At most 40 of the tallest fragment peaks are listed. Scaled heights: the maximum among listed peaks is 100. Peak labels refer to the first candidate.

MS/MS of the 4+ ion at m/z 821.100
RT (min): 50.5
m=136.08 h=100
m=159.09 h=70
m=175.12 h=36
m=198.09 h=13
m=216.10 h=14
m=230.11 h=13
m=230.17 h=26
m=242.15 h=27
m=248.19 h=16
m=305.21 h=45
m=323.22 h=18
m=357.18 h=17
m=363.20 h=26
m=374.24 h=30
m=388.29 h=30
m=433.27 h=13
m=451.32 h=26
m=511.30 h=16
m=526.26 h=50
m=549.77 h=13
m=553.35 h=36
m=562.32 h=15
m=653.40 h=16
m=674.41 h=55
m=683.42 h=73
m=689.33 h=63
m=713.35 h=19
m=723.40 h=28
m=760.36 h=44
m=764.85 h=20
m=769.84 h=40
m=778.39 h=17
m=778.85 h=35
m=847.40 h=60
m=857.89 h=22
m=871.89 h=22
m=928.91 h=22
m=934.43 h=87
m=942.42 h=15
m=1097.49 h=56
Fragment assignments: {"136.08": "immonium Y", "159.09": "immonium W", "175.12": "y1", "198.09": "int. NT-H2O", "216.10": "int. NT", "230.11": "int. TQ", "305.21": "whole tag", "357.18": "b4-H3PO4 2+", "363.20": "y3", "511.30": "b2-H3PO4", "526.26": "y4", "549.77": "b7-H3PO4 2+", "689.33": "y5", "713.35": "b4-H3PO4", "760.36": "y6", "778.85": "b11-H3PO4 2+", "847.40": "y7", "871.89": "b12-H3PO4 2+", "928.91": "b13-H3PO4 2+", "934.43": "y8", "942.42": "b6-H3PO4", "1097.49": "y9"}
Rank 1: [+304.2071]-S[+79.9663]HSDNDRPNC[+57.0215]SWNTQYSSAYYTSR selected as M+1 [95%] / [+304.2071]-SHS[+79.9663]DNDRPNC[+57.0215]SWNTQYSSAYYTSR selected as M+1 [5%]
The doubt is over which residue is modified.
Chemical formula: C128[13C]7H196N39[15N]2O51PS | Monoisotopic mass: 3279.3638 Da | Bonds covered: 8 of 23 | Protein: Isoform 3 of Serine/arginine-rich splicing factor 10 (Srsf10, Q9R0U0-3) | Protein positions: 158-181 | Precursor neutral mass: 3280.371 Da (M+1 peak) | Order not shown by the fragments: S1-Q15, T22-S23

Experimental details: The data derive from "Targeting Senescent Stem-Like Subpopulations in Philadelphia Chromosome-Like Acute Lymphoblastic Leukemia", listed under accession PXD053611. Species: Mus musculus. Experimental condition: run type: fraction series; material: leukemia cells from xenograft; health: CRLF2-rearranged Ph-like B-cell acute lymphoblastic leukemia; treatment: ruxolitinib in vivo; extract: TiO2 phosphopeptide enrichment; mixed channels: ruxolitinib 0, 3, 7, 28, 56 days in two xenograft models; fraction: 18. The digesting enzyme was trypsin. The peptide ions were fragmented by HCD; the mass spectrometer was Q Exactive HF.